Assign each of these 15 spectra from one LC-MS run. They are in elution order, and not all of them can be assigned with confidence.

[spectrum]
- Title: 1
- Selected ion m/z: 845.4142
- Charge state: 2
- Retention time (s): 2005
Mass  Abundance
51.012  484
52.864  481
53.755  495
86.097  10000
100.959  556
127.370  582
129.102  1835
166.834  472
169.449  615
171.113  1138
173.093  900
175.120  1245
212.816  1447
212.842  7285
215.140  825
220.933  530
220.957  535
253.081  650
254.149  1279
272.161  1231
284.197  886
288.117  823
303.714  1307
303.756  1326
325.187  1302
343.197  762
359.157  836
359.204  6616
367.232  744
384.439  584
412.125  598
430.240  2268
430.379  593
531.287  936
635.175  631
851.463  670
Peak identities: 175.120 is y1+ | 359.204 is y3+ | 430.240 is y4+ | 531.287 is y5+ | 171.113 is b2+ | 284.197 is b3+ | 367.232 is b4-H2O+ | 173.093 is internal TA | 215.140 is internal IT | 254.149 is internal GIT-H2O | 272.161 is internal GIT | 288.117 is internal TAD | 343.197 is internal GITA | 359.157 is internal TADA | 86.097 is imm(L/I)
Best match: IGITADANM(+15.99)QQTAPSR
Match probability: 0.90
Molecular formula: C68H116N22O26S
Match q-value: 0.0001

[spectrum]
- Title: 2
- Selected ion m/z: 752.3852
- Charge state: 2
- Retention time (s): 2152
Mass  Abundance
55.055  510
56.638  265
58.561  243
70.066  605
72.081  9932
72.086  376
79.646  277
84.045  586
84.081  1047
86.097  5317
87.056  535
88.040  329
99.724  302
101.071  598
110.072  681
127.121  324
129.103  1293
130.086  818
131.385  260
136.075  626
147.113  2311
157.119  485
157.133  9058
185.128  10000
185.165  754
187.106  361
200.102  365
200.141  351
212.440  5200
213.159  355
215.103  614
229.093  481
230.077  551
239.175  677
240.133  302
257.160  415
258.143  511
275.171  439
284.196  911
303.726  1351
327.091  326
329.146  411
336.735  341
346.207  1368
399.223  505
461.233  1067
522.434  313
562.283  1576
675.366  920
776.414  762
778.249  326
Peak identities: 147.113 is y1+ | 275.171 is y2+ | 346.207 is y3+ | 461.233 is y4+ | 562.283 is y5+ | 675.366 is y6+ | 776.414 is y7+ | 185.128 is b2+ | 284.196 is b3+ | 399.223 is b4+ | 129.103 is y1-H2O+ | 130.086 is y1-NH3+ | 257.160 is y2-H2O+ | 258.143 is y2-NH3+ | 157.133 is a2+ | 185.165 is internal LV-CO | 187.106 is internal VD-CO | 200.102 is internal AQ | 213.159 is internal LV | 215.103 is internal VD | 229.093 is internal NN | 230.077 is internal DN | 329.146 is internal VDN | 72.081 is imm(V) | 84.045 is imm(Q-NH3) | 84.081 is imm(K-NH3) | 86.097 is imm(L/I) | 87.056 is imm(N) | 88.040 is imm(D) | 101.071 is imm(Q)
Best match: ALVDNNTTLTDAQK
Match probability: 0.99
Molecular formula: C62H106N18O25
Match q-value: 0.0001

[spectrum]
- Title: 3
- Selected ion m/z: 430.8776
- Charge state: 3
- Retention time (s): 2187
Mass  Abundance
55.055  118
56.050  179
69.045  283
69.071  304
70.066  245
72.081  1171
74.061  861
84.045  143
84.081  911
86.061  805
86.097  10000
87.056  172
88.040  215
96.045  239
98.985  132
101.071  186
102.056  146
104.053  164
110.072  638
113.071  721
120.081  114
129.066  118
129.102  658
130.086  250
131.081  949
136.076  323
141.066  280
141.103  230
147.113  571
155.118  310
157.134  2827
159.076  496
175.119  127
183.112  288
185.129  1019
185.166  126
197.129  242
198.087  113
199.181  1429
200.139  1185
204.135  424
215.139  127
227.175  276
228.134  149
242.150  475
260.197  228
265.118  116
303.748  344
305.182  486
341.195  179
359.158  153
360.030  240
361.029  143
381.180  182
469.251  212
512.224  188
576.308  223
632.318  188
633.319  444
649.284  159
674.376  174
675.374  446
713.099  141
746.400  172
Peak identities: 147.113 is y1+ | 74.061 is y1++ | 381.180 is y3+ | 512.224 is y4+ | 649.284 is y5+ | 159.076 is b2+ | 129.102 is y1-H2O+ | 130.086 is y1-NH3+ | 141.066 is b2-H2O+ | 198.087 is b3-H2O+ | 131.081 is a2+ | 101.071 is internal GA-CO | 129.066 is internal GA | 157.134 is internal AL-CO | 185.129 is internal AL | 199.181 is internal LL-CO | 227.175 is internal LL | 242.150 is internal GAL | 84.045 is imm(E-H2O) | 84.081 is imm(K-NH3) | 86.097 is imm(L/I) | 102.056 is imm(E) | 104.053 is imm(M) | 110.072 is imm(H)
Best match: GTGALLEHMM(+15.99)SK
Match probability: 0.80
Lower-ranked matches: GTGALLEHM(+15.99)MSK, 0.10
These differ only in where the modification sits.

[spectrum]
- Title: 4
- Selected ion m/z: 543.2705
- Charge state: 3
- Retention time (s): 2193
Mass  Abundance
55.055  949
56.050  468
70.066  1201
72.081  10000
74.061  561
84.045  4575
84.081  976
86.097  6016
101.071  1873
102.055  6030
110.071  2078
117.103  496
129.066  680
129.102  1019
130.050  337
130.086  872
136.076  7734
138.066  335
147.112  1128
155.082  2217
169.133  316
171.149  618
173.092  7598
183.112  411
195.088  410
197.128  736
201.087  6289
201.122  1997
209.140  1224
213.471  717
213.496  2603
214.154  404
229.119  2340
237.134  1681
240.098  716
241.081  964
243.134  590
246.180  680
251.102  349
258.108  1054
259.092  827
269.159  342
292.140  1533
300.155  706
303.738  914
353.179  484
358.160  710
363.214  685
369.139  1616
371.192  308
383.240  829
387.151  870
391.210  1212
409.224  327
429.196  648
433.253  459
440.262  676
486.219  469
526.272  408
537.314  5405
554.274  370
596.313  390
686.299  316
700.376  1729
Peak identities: 147.112 is y1+ | 74.061 is y1++ | 246.180 is y2+ | 383.240 is y3+ | 440.262 is y4+ | 537.314 is y5+ | 269.159 is y5++ | 700.376 is y6+ | 201.087 is b2+ | 300.155 is b3+ | 429.196 is b4+ | 686.299 is b6+ | 129.102 is y1-H2O+ | 130.086 is y1-NH3+ | 173.092 is a2+ | 155.082 is internal PG | 195.088 is internal GH | 201.122 is internal EV-CO | 209.140 is internal HV-CO | 229.119 is internal EV | 237.134 is internal HV | 240.098 is internal EQ-H2O | 241.081 is internal EE-H2O | 243.134 is internal LE | 258.108 is internal EQ | 259.092 is internal EE | 292.140 is internal PGH | 353.179 is internal EQL-H2O | 358.160 is internal EVE | 369.139 is internal EEQ-H2O | 371.192 is internal EQL | 387.151 is internal EEQ | 391.210 is internal PGHV | 486.219 is internal VEEQ | 70.066 is imm(P) | 72.081 is imm(V) | 84.045 is imm(E-H2O) | 84.081 is imm(K-NH3) | 86.097 is imm(L/I) | 101.071 is imm(Q) | 102.055 is imm(E) | 110.071 is imm(H) | 136.076 is imm(Y)
Best match: AEVEEQLEYPGHVK
Match probability: 0.99
Molecular formula: C72H110N18O25
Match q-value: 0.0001

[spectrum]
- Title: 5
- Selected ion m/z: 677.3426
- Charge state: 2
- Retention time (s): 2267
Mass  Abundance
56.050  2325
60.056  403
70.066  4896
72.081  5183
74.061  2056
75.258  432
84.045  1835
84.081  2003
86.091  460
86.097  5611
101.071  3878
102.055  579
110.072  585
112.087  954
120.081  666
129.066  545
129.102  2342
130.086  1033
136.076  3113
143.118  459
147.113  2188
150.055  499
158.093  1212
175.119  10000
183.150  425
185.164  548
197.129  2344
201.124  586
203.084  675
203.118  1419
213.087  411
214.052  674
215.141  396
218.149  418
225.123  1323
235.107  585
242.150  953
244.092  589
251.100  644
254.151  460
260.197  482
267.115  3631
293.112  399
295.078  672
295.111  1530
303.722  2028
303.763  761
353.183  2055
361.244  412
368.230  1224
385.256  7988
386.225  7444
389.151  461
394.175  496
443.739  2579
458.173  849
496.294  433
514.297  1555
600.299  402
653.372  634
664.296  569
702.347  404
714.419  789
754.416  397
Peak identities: 175.119 is y1+ | 385.256 is y3+ | 514.297 is y4+ | 386.225 is y6++ | 443.739 is y7++ | 225.123 is b2+ | 353.183 is b3+ | 158.093 is y1-NH3+ | 368.230 is y3-NH3+ | 496.294 is y4-H2O+ | 653.372 is y5-NH3+ | 754.416 is y6-NH3+ | 84.045 is a1+ | 197.129 is a2+ | 242.150 is internal LQ | 244.092 is internal QD | 70.066 is imm(P) | 74.061 is imm(T) | 86.097 is imm(L/I) | 101.071 is imm(Q) | 102.055 is imm(E) | 112.087 is imm(R-NH3)
Best match: (-17.03)-QLQDDTREPLR
Match probability: 0.99
Molecular formula: C56H92N18O21
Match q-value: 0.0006

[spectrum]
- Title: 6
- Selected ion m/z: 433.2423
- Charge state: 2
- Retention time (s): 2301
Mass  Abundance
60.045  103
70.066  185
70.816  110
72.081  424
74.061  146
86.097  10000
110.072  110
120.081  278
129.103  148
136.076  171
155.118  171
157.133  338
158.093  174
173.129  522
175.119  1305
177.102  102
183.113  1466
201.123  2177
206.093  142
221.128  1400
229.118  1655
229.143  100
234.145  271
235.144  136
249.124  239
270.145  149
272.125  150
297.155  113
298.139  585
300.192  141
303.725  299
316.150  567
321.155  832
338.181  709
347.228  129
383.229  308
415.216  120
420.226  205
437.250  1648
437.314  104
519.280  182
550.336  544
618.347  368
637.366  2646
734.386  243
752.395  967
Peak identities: 175.119 is y1+ | 338.181 is y2+ | 437.250 is y3+ | 550.336 is y4+ | 637.366 is y5+ | 752.395 is y6+ | 229.118 is b2+ | 316.150 is b3+ | 158.093 is y1-NH3+ | 321.155 is y2-NH3+ | 420.226 is y3-NH3+ | 734.386 is y6-H2O+ | 298.139 is b3-H2O+ | 201.123 is a2+ | 300.192 is internal SLV | 415.216 is internal DSLV | 60.045 is imm(S) | 72.081 is imm(V) | 86.097 is imm(L/I) | 136.076 is imm(Y)
Best match: LDSLVYR
Match probability: 0.99
Molecular formula: C39H64N10O12
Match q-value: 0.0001

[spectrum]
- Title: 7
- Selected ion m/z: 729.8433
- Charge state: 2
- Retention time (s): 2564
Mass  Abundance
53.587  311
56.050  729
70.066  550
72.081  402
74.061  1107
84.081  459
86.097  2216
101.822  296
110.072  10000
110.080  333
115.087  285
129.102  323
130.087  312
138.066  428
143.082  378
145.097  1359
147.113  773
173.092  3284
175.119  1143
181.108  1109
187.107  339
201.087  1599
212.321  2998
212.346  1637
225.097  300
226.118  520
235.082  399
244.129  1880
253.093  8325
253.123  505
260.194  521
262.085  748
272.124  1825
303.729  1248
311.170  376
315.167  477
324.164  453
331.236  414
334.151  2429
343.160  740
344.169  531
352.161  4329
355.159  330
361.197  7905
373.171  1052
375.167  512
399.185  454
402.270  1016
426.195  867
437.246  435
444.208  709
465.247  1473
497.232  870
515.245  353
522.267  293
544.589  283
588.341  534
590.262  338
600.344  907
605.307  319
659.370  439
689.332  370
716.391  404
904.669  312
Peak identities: 175.119 is y1+ | 361.197 is y2+ | 590.262 is y5+ | 689.332 is y6+ | 253.093 is b2+ | 352.161 is b3+ | 465.247 is b4+ | 522.267 is b5+ | 344.169 is y2-NH3+ | 235.082 is b2-H2O+ | 334.151 is b3-H2O+ | 605.307 is b6-CH4SO+ | 225.097 is a2+ | 324.164 is a3+ | 315.167 is internal TVGG | 72.081 is imm(V) | 74.061 is imm(T) | 86.097 is imm(L/I) | 110.072 is imm(H)
Best match: HDVLGM(+15.99)TVGGDWR
Match probability: 0.99
Molecular formula: C62H95N19O20S
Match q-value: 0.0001

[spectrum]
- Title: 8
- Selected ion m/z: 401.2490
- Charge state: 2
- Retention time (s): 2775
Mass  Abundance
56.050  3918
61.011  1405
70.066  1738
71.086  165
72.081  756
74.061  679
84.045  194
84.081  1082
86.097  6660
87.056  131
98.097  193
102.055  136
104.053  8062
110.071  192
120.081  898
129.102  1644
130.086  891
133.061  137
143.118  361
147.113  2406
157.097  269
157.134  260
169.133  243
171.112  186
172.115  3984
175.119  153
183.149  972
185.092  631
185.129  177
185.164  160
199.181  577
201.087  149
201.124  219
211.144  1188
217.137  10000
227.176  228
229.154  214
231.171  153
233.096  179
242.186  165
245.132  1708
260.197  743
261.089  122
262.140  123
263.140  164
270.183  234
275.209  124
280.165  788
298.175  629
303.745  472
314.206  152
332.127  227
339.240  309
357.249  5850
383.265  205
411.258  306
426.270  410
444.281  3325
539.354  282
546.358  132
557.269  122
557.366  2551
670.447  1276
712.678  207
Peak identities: 147.113 is y1+ | 260.197 is y2+ | 357.249 is y3+ | 444.281 is y4+ | 557.366 is y5+ | 670.447 is y6+ | 245.132 is b2+ | 129.102 is y1-H2O+ | 130.086 is y1-NH3+ | 242.186 is y2-H2O+ | 339.240 is y3-H2O+ | 426.270 is y4-H2O+ | 539.354 is y5-H2O+ | 270.183 is y5-H2O++ | 217.137 is a2+ | 157.097 is internal SP-CO | 183.149 is internal PL-CO | 185.092 is internal SP | 199.181 is internal LI-CO | 201.124 is internal IS | 211.144 is internal PL | 227.176 is internal LI | 280.165 is internal ISP-H2O | 298.175 is internal ISP | 314.206 is internal LIS | 411.258 is internal LISP | 70.066 is imm(P) | 84.081 is imm(K-NH3) | 86.097 is imm(L/I) | 104.053 is imm(M)
Best match: MLISPLK
Match probability: 0.99
Molecular formula: C37H68N8O9S
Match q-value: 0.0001

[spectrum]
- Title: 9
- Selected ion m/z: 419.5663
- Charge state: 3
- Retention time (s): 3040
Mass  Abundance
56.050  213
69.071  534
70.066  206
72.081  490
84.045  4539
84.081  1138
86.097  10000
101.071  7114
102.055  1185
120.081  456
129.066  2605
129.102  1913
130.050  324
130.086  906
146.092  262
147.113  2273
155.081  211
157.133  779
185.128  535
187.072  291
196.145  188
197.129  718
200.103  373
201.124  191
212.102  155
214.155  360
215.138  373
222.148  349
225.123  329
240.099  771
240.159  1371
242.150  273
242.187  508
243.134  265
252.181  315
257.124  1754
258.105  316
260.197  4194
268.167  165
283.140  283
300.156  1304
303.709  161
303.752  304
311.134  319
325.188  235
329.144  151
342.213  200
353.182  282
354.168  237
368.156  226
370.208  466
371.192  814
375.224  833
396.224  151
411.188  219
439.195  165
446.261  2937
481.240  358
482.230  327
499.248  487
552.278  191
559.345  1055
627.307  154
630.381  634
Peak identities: 147.113 is y1+ | 260.197 is y2+ | 375.224 is y3+ | 446.261 is y4+ | 559.345 is y5+ | 630.381 is y6+ | 129.066 is b2+ | 257.124 is b3+ | 370.208 is b4+ | 499.248 is b5+ | 627.307 is b6+ | 129.102 is y1-H2O+ | 130.086 is y1-NH3+ | 242.187 is y2-H2O+ | 240.099 is b3-NH3+ | 353.182 is b4-NH3+ | 481.240 is b5-H2O+ | 101.071 is a2+ | 342.213 is a4+ | 157.133 is internal AI-CO | 185.128 is internal AI | 187.072 is internal AD | 200.103 is internal AQ | 214.155 is internal QL-CO | 215.138 is internal LE-CO | 225.123 is internal LE-H2O | 242.150 is internal QL | 243.134 is internal LE | 300.156 is internal IAD | 311.134 is internal EQA-H2O | 329.144 is internal EQA | 371.192 is internal QLE | 84.045 is imm(E-H2O) | 84.081 is imm(K-NH3) | 86.097 is imm(L/I) | 102.055 is imm(E)
Best match: GAQLEQAIADLK
Match probability: 0.99
Molecular formula: C54H93N15O19
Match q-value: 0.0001

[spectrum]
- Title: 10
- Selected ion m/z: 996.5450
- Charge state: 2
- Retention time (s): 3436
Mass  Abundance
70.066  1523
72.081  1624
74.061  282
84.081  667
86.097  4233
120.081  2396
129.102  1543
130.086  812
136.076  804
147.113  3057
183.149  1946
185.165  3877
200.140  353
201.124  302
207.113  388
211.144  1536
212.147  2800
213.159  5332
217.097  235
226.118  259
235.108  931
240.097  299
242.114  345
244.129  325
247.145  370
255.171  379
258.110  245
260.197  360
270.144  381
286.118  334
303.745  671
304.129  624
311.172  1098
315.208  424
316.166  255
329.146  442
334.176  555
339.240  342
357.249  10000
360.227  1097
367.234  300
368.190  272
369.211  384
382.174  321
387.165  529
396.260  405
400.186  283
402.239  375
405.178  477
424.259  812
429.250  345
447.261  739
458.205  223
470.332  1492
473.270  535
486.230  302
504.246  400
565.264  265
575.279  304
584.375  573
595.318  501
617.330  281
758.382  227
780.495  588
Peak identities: 147.113 is y1+ | 260.197 is y2+ | 357.249 is y3+ | 470.332 is y4+ | 584.375 is y5+ | 780.495 is y7+ | 213.159 is b2+ | 360.227 is b3+ | 447.261 is b4+ | 129.102 is y1-H2O+ | 130.086 is y1-NH3+ | 339.240 is y3-H2O+ | 429.250 is b4-H2O+ | 617.330 is b6-H2O+ | 185.165 is a2+ | 183.149 is internal IP-CO | 207.113 is internal FS-CO | 211.144 is internal IP | 217.097 is internal FS-H2O | 226.118 is internal TAA-H2O | 235.108 is internal FS | 244.129 is internal TAA | 247.145 is internal VF | 311.172 is internal NPV | 316.166 is internal VFS-H2O | 334.176 is internal VFS | 368.190 is internal GNPV | 70.066 is imm(P) | 72.081 is imm(V) | 74.061 is imm(T) | 84.081 is imm(K-NH3) | 86.097 is imm(L/I) | 120.081 is imm(F) | 136.076 is imm(Y)
Best match: IVFSSTAATYGNPVNIPIK
Match probability: 0.99
Molecular formula: C92H146N22O27
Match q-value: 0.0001

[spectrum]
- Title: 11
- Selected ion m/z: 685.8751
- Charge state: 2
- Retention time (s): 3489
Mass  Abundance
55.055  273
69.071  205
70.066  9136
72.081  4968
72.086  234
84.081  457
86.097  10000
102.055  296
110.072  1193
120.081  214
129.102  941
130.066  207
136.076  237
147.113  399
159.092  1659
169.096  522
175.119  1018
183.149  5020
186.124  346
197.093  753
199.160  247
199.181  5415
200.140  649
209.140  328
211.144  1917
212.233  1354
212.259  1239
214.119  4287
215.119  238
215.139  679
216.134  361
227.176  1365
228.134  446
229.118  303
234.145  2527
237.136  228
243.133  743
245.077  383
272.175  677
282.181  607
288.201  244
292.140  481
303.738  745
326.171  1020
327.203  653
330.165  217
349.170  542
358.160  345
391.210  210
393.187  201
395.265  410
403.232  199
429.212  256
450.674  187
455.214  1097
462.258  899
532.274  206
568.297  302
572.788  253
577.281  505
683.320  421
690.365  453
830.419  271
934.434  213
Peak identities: 147.113 is y1+ | 234.145 is y2+ | 349.170 is y3+ | 462.258 is y4+ | 577.281 is y5+ | 690.365 is y6+ | 934.434 is y8+ | 572.788 is y10++ | 227.176 is b2+ | 129.102 is y1-H2O+ | 216.134 is y2-H2O+ | 199.181 is a2+ | 183.149 is internal IP-CO | 211.144 is internal IP | 215.139 is internal EI-CO | 229.118 is internal LD | 243.133 is internal EI | 245.077 is internal DE | 326.171 is internal PLD | 358.160 is internal LDE | 455.214 is internal PLDE | 568.297 is internal PLDEI | 683.320 is internal PLDEID | 70.066 is imm(P) | 84.081 is imm(K-NH3) | 86.097 is imm(L/I) | 102.055 is imm(E)
Best match: LIPLDEIDLDSK
Match probability: 0.99
Molecular formula: C61H103N13O22
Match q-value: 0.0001

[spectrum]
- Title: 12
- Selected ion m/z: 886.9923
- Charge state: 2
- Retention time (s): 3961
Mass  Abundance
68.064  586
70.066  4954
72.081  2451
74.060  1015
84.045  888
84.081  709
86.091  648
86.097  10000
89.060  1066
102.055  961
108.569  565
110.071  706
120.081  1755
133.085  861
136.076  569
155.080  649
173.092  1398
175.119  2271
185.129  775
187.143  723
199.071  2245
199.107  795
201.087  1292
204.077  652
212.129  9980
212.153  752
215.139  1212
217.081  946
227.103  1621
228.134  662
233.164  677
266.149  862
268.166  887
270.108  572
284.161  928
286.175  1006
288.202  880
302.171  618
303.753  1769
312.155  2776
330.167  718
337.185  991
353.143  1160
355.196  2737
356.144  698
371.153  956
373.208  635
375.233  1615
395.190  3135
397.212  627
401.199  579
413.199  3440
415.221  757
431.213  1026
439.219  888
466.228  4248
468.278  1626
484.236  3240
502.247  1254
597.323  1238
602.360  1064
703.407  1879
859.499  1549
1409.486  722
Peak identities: 175.119 is y1+ | 288.202 is y2+ | 375.233 is y3+ | 602.360 is y5+ | 703.407 is y6+ | 859.499 is y8+ | 217.081 is b2+ | 330.167 is b3+ | 431.213 is b4+ | 502.247 is b5+ | 199.071 is b2-H2O+ | 312.155 is b3-H2O+ | 413.199 is b4-H2O+ | 484.236 is b5-H2O+ | 597.323 is b6-H2O+ | 102.055 is a1+ | 302.171 is a3+ | 268.166 is internal LTA-H2O | 286.175 is internal LTA | 373.208 is internal SLTA | 72.081 is imm(V) | 74.060 is imm(T) | 84.045 is imm(E-H2O) | 86.097 is imm(L/I)
Best match: ESLTALAEVGVTNLSLR
Match probability: 0.99
Molecular formula: C76H133N21O27
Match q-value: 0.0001

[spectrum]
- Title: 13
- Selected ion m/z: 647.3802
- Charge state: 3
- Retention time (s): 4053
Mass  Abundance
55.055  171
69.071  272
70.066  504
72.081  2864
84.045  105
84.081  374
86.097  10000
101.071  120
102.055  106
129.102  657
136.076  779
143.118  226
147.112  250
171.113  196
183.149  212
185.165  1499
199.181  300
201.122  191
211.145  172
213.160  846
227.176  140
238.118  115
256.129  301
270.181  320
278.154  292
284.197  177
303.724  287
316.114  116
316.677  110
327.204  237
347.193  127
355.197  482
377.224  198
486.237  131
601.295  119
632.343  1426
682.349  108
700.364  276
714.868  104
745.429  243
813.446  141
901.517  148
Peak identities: 147.112 is y1+ | 278.154 is y2+ | 377.224 is y3+ | 632.343 is y6+ | 316.677 is y6++ | 745.429 is y7+ | 901.517 is y9+ | 213.160 is b2+ | 700.364 is b8+ | 813.446 is b9+ | 129.102 is y1-H2O+ | 682.349 is b8-H2O+ | 185.165 is a2+ | 143.118 is internal GI-CO | 171.113 is internal GI | 183.149 is internal LP-CO | 199.181 is internal IL-CO | 201.122 is internal LS | 211.145 is internal LP | 227.176 is internal IL | 238.118 is internal PSA-H2O | 256.129 is internal PSA | 270.181 is internal IGV | 284.197 is internal GIL | 355.197 is internal PSAV | 486.237 is internal PSAVM | 70.066 is imm(P) | 72.081 is imm(V) | 84.045 is imm(Q-NH3) | 84.081 is imm(K-NH3) | 86.097 is imm(L/I) | 101.071 is imm(Q)
Best match: VLSGSAQGILIGVLPSAVMK
Match probability: 0.90
Molecular formula: C87H154N22O25S
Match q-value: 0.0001

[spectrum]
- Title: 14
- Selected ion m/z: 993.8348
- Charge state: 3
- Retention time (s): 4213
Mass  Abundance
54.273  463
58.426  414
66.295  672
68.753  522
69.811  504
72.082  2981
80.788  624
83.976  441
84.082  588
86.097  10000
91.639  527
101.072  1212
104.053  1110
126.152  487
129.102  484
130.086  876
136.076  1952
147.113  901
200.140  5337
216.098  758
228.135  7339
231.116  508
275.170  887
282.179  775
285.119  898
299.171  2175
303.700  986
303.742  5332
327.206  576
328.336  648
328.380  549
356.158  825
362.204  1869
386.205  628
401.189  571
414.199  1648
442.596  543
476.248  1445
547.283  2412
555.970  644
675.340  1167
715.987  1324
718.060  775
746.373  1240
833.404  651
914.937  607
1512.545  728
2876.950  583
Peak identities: 147.113 is y1+ | 275.170 is y2+ | 362.204 is y3+ | 476.248 is y4+ | 547.283 is y5+ | 675.340 is y6+ | 746.373 is y7+ | 833.404 is y8+ | 228.135 is b2+ | 299.171 is b3+ | 414.199 is b4+ | 129.102 is y1-H2O+ | 130.086 is y1-NH3+ | 200.140 is a2+ | 386.205 is a4+ | 216.098 is internal SQ | 72.082 is imm(V) | 84.082 is imm(K-NH3) | 86.097 is imm(L/I) | 101.072 is imm(Q) | 104.053 is imm(M) | 136.076 is imm(Y)
Best match: NLADMQNALYSGASAINLVSLSAQANSQK
Match probability: 0.90
Molecular formula: C125H207N37O45S
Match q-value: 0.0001

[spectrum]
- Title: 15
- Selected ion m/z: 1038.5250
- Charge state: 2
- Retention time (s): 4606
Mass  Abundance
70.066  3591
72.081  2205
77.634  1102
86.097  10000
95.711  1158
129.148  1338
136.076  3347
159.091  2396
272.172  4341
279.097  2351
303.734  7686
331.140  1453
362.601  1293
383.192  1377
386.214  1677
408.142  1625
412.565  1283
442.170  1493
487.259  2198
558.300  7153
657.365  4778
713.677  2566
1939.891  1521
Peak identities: 272.172 is y2+ | 386.214 is y3+ | 487.259 is y4+ | 558.300 is y5+ | 657.365 is y6+ | 279.097 is b2+ | 408.142 is b3+ | 331.140 is internal SGW | 70.066 is imm(P) | 72.081 is imm(V) | 86.097 is imm(L/I) | 136.076 is imm(Y) | 159.091 is imm(W)
Best match: YDESGWLDQILVVATNPR
Match probability: 0.90
Molecular formula: C93H142N24O30
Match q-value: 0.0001

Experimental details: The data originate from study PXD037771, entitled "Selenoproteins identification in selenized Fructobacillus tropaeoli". In terms of species, the sample is from Fructobacillus tropaeoli. Sample details: strain: CRL 2034; material: cell-free extract; medium: MRSf; time: 24 h growth; extract: size-exclusion chromatography selenium peak fraction, trypsin digest. The proteins had been digested by trypsin. The mass spectrometer used was Q Exactive HF, with HCD as the fragmentation method.